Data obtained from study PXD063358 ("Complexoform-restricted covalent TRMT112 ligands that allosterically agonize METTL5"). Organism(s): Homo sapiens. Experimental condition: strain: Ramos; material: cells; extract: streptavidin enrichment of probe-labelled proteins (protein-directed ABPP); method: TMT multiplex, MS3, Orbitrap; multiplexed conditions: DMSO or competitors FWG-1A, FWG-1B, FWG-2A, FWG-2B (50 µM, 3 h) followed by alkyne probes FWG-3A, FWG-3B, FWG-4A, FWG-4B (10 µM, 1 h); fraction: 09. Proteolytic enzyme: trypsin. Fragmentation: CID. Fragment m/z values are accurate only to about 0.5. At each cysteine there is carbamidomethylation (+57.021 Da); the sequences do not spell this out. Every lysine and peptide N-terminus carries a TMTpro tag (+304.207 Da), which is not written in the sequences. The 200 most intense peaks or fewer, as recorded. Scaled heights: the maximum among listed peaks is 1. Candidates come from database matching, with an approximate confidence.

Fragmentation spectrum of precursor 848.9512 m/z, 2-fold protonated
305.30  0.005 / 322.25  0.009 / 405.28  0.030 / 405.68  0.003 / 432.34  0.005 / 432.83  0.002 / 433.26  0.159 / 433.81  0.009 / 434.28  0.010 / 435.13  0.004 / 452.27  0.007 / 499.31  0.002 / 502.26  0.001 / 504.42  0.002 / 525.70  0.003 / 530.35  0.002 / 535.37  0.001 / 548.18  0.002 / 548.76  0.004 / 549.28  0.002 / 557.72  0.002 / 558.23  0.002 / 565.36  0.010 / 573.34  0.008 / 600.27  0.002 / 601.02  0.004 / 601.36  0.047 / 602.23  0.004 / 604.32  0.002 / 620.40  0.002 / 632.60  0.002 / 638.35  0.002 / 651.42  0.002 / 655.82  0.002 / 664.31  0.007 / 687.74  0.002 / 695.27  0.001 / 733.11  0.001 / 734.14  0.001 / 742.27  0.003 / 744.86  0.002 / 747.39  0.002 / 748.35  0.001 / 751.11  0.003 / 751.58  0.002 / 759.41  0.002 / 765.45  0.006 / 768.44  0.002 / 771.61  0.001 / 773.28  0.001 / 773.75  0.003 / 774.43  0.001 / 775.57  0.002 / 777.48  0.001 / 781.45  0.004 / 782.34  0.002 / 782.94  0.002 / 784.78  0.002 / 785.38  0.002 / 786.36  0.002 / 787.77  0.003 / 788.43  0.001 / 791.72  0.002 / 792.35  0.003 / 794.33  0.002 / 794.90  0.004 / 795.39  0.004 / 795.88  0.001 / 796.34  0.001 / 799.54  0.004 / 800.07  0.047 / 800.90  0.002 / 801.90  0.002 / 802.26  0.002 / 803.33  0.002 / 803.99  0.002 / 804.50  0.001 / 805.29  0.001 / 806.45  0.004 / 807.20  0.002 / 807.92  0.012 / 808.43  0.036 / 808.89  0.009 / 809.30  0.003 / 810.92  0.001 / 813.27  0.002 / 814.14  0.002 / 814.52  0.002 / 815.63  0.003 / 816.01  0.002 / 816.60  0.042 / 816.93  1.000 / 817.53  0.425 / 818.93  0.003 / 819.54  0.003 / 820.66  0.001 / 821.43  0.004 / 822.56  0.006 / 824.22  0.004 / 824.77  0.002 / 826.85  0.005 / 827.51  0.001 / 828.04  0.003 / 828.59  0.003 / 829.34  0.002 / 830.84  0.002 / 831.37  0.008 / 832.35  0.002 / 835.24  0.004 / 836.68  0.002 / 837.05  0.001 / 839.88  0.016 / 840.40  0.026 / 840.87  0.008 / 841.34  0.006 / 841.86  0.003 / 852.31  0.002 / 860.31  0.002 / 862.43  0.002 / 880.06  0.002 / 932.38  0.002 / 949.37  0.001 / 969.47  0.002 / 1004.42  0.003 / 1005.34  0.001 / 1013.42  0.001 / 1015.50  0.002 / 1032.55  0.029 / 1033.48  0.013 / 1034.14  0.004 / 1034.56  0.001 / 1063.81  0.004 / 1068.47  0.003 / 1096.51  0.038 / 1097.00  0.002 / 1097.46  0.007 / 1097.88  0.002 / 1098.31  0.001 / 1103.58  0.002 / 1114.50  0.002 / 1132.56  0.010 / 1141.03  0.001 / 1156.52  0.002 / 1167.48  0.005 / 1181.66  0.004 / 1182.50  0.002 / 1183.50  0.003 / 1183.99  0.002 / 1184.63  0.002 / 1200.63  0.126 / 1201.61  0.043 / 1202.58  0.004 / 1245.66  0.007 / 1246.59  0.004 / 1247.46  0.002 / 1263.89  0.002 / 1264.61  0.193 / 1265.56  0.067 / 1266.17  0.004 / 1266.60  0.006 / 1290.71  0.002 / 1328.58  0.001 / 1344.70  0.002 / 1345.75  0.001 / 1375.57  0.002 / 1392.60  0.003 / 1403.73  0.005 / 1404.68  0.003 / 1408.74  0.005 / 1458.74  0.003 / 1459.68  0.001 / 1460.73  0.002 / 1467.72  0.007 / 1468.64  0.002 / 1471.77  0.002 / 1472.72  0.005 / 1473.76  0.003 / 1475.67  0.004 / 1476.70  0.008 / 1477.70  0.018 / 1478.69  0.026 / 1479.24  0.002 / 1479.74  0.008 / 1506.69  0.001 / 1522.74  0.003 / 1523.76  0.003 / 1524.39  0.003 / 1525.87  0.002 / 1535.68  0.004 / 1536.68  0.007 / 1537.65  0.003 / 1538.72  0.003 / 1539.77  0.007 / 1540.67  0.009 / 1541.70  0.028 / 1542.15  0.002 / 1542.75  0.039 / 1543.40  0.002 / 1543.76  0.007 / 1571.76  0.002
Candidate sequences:
#1 QPAPM(ox)STVLYNR, 0.90
PTMs: oxidation on M5
Formula: C68[13C]7H122N18[15N]2O22S
Mass error: -3.6 ppm
Protein: NudC domain-containing protein 1 (NUDCD1, Q96RS6)
Residues: 522-533
Taxon: Homo sapiens
Residues the ladder does not order: P2-A3, P4-R12
Explained peaks: 1096.51 y9 | 1264.61 y11 +PA | 433.26 b1 +Q | 601.36 b3 +PA | 405.28 a1 | 817.53 a5 | 602.23 b3 isotope | 1265.56 y11 isotope